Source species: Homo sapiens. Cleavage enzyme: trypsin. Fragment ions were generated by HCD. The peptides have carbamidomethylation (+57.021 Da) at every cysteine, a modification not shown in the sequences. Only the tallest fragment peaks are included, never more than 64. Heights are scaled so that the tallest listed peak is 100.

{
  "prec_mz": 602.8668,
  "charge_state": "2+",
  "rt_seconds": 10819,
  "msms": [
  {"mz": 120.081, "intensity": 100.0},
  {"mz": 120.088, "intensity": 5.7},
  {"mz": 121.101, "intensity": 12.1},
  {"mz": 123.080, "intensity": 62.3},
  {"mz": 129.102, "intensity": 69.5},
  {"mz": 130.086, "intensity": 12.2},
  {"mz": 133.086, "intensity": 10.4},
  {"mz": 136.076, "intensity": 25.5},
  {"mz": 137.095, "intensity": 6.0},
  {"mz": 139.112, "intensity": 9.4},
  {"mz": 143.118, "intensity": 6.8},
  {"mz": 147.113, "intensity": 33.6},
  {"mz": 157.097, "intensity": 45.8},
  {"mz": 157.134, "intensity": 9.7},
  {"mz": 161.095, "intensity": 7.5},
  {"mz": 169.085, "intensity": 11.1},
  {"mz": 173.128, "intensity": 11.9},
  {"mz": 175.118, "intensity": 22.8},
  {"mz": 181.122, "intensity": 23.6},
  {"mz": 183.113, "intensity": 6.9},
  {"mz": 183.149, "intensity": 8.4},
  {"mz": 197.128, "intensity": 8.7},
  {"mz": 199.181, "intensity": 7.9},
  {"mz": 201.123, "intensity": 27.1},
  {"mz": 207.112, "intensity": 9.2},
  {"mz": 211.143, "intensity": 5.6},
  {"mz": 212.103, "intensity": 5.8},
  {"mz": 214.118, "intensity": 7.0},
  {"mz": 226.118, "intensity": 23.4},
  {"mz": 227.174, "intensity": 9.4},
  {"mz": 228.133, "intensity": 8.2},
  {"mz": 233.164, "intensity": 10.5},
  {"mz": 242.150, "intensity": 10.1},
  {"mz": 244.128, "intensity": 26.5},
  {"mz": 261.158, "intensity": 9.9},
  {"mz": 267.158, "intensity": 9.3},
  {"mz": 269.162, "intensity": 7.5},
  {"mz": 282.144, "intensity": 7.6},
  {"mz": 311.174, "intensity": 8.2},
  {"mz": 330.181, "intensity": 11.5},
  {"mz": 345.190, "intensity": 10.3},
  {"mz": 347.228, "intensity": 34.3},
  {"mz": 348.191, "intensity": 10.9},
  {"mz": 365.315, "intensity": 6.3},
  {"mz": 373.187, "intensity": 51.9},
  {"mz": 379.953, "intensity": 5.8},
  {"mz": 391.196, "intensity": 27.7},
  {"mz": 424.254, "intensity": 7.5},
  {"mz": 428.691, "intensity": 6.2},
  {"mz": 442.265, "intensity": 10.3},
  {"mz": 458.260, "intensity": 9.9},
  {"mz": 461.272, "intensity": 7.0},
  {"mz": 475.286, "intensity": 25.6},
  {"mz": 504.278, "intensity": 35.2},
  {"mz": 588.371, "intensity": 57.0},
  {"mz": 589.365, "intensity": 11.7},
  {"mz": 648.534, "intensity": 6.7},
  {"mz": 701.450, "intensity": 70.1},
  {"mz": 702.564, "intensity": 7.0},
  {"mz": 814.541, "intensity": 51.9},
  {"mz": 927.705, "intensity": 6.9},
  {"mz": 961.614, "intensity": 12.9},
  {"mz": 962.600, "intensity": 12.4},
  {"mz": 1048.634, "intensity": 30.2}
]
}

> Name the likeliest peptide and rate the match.
[Carbamyl]-LSFLLLQSIK
Probability correct: 99%
Other contenders: none

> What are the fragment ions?
147.113 (y1), 347.228 (y3), 475.286 (y4), 588.371 (y5), 701.450 (y6), 814.541 (y7), 961.614 (y8), 1048.634 (y9), 157.097 (b1), 244.128 (b2), 391.196 (b3), 504.278 (b4), 130.086 (y1-NH3), 458.260 (y4-NH3), 226.118 (b2-H2O), 373.187 (b3-H2O), 129.102 (a1), 173.128 (internal-SI-CO), 183.113 (internal-SI-H2O), 199.181 (internal-LL-CO), 201.123 (internal-SI), 227.174 (internal-LL), 233.164 (internal-FL-CO), 242.150 (internal-LQ), 261.158 (internal-FL), 330.181 (internal-SFL-H2O), 348.191 (internal-SFL), 442.265 (internal-LLQS), 461.272 (internal-SFLL), 120.081 (imm F)

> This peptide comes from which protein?
Erythroid differentiation-related factor 1 (EDRF1, Q3B7T1), residues 1163 to 1172.

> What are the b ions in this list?
b1, b2, b3 and b4.